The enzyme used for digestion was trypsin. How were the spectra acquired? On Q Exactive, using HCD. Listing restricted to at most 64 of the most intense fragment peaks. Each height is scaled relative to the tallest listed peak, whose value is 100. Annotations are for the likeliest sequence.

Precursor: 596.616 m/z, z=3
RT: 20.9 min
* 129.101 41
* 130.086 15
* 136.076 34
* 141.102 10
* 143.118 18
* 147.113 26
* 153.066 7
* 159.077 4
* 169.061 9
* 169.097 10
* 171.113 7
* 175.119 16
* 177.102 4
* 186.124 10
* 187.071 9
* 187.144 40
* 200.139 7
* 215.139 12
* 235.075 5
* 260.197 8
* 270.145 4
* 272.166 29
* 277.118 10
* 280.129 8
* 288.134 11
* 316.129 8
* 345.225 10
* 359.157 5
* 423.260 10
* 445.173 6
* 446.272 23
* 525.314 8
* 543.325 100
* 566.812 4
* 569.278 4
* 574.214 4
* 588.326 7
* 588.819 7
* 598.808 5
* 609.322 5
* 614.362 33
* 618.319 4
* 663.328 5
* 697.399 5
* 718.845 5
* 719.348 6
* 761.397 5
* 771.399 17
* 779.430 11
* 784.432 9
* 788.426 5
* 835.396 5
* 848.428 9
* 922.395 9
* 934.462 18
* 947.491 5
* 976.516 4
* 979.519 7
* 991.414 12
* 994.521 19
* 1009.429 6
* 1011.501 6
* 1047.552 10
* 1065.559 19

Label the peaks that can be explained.
y1 (175.119); y3 (345.225); y4 (446.272); y5 (543.325); y5^2 (272.166); y6 (614.362); y7 (761.397); y8 (848.428); y9 (1011.501); y10^2 (598.808); y11^2 (663.328); b2 (187.071); y5-18 (525.314); y7-64 (697.399); y8-64 (784.432); y9-64 (947.491); y10-64^2 (566.812); y12-18^2 (718.845); b2-18 (169.061); b3-18 (316.129); b4-18 (445.173); b5-18 (574.214); b7-18 (922.395); b8-18 (1009.429); a2 (159.077); int. AP-28 (141.102); int. AV-28 (143.118); int. AP (169.097); int. AV (171.113); int. SM[Oxidation] (235.075); int. APT (270.145); int. FE (277.118); immonium Y (136.076); y12-18^2 iso1 (719.348)

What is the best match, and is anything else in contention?
EGFEEK[Carbamidomethyl]YSM[Oxidation]APTAVR
Est. probability: 0.90